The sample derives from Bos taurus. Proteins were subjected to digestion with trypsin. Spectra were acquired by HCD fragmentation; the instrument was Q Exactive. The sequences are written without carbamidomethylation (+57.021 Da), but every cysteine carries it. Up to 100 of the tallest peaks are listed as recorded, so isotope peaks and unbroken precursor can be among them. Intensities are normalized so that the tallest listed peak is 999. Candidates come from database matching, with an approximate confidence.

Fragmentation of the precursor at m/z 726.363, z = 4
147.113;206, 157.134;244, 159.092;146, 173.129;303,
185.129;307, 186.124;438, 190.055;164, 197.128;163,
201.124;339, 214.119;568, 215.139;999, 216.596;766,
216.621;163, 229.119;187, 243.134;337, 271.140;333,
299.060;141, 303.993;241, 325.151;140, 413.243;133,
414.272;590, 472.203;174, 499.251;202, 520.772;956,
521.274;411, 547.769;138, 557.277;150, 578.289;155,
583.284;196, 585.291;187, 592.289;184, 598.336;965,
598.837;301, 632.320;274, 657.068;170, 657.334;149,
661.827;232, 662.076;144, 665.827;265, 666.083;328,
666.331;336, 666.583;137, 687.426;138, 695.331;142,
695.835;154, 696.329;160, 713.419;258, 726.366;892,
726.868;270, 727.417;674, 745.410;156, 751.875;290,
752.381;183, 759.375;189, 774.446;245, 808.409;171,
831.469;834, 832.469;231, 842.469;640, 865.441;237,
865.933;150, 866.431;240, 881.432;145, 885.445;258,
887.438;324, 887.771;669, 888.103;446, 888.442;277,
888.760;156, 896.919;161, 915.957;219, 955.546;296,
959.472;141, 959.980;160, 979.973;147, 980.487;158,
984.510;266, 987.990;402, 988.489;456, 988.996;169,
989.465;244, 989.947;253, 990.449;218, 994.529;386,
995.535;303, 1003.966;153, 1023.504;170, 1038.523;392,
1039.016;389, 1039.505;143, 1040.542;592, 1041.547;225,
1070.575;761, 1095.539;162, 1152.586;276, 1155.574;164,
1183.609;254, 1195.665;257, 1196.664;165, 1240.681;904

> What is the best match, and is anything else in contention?
ELPGSTELTGSTNLITHYNLEHAYNK
Assignment confidence: near certain
Also possible: none in contention

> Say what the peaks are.
147.113 is y1, 215.139 is a2, 243.134 is b2, 585.291 is b6, 632.320 is y5, 665.827 is y24 4+, 666.083 is y24 4+ M+1, 666.331 is y24 4+ M+2, 666.583 is y24 4+ M+3, 695.331 is y11 2+, 695.835 is y11 2+ M+1, 696.329 is b7-H2O, 726.366 is precursor 4+, 751.875 is y12 2+, 752.381 is y12 2+ M+1, 808.409 is y13 2+, 865.441 is y14 2+, 881.432 is b24 3+, 887.438 is y24 3+, 887.771 is y24 3+ M+1, 888.103 is y24 3+ M+2, 888.442 is y24 3+ M+3, 915.957 is y15 2+, 959.472 is y16 2+, 959.980 is y16 2+ M+1, 987.990 is y17 2+, 988.489 is y17 2+ M+1, 988.996 is y17 2+ M+2, 1038.523 is y18 2+, 1039.016 is y18 2+ M+1, 1155.574 is b12-H2O